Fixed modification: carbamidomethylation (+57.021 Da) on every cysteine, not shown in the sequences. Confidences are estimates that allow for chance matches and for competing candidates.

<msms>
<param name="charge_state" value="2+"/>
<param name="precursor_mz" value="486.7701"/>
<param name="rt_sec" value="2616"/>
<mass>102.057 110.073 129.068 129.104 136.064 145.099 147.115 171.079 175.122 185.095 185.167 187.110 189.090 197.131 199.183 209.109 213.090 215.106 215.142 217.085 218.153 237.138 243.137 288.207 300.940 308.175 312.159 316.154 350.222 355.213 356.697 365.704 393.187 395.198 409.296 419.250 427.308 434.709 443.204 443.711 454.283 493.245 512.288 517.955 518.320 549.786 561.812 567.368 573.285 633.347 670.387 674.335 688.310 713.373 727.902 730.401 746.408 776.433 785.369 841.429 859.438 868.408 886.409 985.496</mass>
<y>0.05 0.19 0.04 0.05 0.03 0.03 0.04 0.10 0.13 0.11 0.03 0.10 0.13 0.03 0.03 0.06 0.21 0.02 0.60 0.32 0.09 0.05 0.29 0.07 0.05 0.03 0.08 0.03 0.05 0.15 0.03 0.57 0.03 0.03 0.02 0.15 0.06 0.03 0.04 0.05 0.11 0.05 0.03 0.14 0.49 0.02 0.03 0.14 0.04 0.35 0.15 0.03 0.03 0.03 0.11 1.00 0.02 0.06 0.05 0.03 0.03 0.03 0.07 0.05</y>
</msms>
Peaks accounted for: {"175.122": "y1+ +R", "288.207": "y2+ +I", "419.250": "y3+ +M", "518.320": "y4+ +V", "633.347": "y5+ +D", "730.401": "y6+ +P", "365.704": "y6++", "859.438": "y7+ +E", "243.137": "b2+ +IE", "308.175": "y5-H2O++", "713.373": "y6-NH3+", "356.697": "y6-H2O++", "841.429": "y7-H2O+", "215.142": "a2+", "185.095": "int PD-CO", "187.110": "int DV-CO", "213.090": "int PD", "215.106": "int DV", "312.159": "int PDV", "443.204": "int PDVM", "102.057": "immonium E"}
Peptide: IEPDVMIR
Chance of being right: 99%
Calculated mass: 971.5110 Da
Error: +15.0 ppm
Share of listed intensity explained: 61%
Backbone bonds with an ion: 7 of 7
Source protein: 2,3,4,5-tetrahydropyridine-2,6-dicarboxylate N-acetyltransferase (dapD, A0A1D2KYQ9)

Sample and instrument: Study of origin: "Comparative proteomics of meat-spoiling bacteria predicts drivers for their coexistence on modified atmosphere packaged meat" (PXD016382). Recorded for this sample: material: bacterial cells; medium: meat simulation medium; time: exponential growth phase. Digested with trypsin. Tandem mass spectra were obtained on Q Exactive HF-X by means of HCD fragmentation.